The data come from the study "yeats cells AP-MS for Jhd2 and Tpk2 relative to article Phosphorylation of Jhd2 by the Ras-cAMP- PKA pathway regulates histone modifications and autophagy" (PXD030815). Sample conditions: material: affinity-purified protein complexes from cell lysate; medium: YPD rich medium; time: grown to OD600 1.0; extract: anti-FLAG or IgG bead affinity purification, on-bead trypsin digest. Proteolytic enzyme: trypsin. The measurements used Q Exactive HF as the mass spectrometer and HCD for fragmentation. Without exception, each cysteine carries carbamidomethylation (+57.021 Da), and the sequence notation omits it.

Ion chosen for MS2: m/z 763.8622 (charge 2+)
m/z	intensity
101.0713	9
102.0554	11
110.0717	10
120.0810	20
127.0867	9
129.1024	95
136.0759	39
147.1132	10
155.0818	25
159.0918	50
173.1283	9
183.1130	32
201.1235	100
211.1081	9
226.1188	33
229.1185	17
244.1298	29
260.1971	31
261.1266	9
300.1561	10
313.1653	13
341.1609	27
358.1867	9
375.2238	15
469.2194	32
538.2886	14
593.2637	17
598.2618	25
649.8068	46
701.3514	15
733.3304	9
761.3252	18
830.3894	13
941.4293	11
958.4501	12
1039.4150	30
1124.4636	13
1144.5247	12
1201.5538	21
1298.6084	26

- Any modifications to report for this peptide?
  None to report.

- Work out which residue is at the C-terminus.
  Leucine or isoleucine (L/I).

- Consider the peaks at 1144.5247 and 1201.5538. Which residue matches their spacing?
  Delta = 57.0291; match: glycine (G) (residue mass 57.0215).

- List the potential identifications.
  - EVPGWQEYYDKL: 99%

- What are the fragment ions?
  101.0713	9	immonium Q
102.0554	11	a(1)
110.0717	10	?
120.0810	20	?
127.0867	9	PG-CO internal
129.1024	95	?
136.0759	39	immonium Y
147.1132	10	?
155.0818	25	PG internal
159.0918	50	immonium W
173.1283	9	?
183.1130	32	?
201.1235	100	a(2)
211.1081	9	b(2)-H2O
226.1188	33	?
229.1185	17	b(2)
244.1298	29	DK internal
260.1971	31	y(2)
261.1266	9	?
300.1561	10	?
313.1653	13	?
341.1609	27	PGW internal
358.1867	9	?
375.2238	15	y(3)
469.2194	32	PGWQ internal
538.2886	14	y(4)
593.2637	17	?
598.2618	25	PGWQE internal
649.8068	46	y(10) 2+
701.3514	15	y(5)
733.3304	9	?
761.3252	18	PGWQEY internal
830.3894	13	y(6)
941.4293	11	y(7)-NH3
958.4501	12	y(7)
1039.4150	30	?
1124.4636	13	?
1144.5247	12	y(8)
1201.5538	21	y(9)
1298.6084	26	y(10)